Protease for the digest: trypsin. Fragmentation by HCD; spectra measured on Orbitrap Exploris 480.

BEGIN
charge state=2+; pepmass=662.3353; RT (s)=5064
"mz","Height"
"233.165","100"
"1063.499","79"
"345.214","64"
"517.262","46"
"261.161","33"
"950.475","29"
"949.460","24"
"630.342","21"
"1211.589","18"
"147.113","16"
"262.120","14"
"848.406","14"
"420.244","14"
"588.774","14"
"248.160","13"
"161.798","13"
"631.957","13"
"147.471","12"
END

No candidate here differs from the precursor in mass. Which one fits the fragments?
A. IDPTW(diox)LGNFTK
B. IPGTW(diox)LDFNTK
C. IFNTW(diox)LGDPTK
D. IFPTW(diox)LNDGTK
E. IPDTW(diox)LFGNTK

Candidate C: IFNTW(diox)LGDPTK.

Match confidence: 90%
Marked peaks: [(147.11, "y_1"), (248.16, "y_2"), (345.21, "y_3"), (517.26, "y_5"), (630.34, "y_6"), (848.41, "y_7"), (949.46, "y_8"), (1063.50, "y_9"), (261.16, "b_2"), (233.17, "a_2"), (262.12, "internal FN")]